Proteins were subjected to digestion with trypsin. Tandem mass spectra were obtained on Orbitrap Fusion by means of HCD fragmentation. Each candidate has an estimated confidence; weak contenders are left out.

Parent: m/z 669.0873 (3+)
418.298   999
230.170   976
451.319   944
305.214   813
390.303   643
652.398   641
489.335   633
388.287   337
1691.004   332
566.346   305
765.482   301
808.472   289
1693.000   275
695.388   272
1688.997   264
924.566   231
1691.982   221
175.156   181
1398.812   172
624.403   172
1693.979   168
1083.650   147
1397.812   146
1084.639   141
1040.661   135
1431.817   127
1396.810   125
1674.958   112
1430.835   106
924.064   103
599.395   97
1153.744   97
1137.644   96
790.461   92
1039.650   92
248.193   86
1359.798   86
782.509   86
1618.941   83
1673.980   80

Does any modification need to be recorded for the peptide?
Yes, the following: a TMTpro tag on the N-terminus, a TMTpro tag on K5 and a TMTpro tag on K9.

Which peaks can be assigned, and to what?
451.319: y1 +K(+304.21); 566.346: y2 +D; 695.388: y3 +E; 808.472: y4 +L; 418.298: b1 +(+304.21)-I; 489.335: b2 +A; 652.398: b3 +Y; 765.482: b4 +I; 599.395: b5++ +K(+304.21); 790.461: y4-H2O; 390.303: a1; 624.403: a3; 305.214: intact tag

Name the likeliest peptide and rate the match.
(+304.21)-IAYIK(+304.21)LEDK(+304.21) 99%

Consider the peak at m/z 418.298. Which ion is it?
The peak at m/z 418.298 is the ion b1, which here means the first residue (I), charge 1+.

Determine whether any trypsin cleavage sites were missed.
Yes, 1: after K5.